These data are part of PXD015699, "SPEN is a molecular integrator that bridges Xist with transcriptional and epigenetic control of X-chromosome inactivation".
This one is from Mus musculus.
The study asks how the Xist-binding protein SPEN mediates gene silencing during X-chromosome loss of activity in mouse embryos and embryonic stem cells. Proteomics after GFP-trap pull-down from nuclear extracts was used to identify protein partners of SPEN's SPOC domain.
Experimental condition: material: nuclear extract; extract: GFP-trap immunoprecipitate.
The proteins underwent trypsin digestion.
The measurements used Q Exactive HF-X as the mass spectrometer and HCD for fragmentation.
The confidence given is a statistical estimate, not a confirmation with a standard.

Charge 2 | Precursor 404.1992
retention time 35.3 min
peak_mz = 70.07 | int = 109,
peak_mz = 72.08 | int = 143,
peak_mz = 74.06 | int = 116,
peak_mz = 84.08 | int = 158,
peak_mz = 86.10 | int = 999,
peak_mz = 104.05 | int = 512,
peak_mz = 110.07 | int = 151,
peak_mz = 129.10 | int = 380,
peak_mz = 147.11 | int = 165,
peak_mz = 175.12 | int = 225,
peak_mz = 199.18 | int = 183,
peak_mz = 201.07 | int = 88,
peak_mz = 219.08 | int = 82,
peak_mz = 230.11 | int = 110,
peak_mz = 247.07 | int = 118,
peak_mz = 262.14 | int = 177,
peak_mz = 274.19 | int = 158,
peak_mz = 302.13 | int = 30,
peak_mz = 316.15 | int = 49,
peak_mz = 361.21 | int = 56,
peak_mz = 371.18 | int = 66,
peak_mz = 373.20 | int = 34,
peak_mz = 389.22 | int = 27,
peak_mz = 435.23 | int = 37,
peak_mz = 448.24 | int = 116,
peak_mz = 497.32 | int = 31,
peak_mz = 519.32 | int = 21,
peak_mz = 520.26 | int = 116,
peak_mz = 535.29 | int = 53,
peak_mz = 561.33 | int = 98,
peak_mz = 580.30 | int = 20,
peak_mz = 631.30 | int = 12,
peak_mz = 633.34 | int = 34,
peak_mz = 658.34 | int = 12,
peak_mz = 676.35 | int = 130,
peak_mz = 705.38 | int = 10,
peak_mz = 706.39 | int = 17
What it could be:
1) MDLSVDK, probability 99%
Mods: none
Theoretical neutral mass: 806.3844 Da
Mass error: -0.7 ppm
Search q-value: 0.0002
Source protein: Trinucleotide repeat-containing gene 6B protein (Tnrc6b, Q8BKI2)
Organism: Mus musculus
Precursor neutral mass: 806.384 Da
Residues the ladder does not order: none
Fragment assignments:
y1	147.11
y2	262.14
y3	361.21
y4	448.24
y5	561.33
y6	676.35
b2	247.07
y1-H2O	129.10
y6-H2O	658.34
a2	219.08
internal SVD	302.13
internal DLS	316.15
Imm-V	72.08
Imm-K-NH3	84.08
Imm-L/I	86.10
Imm-M	104.05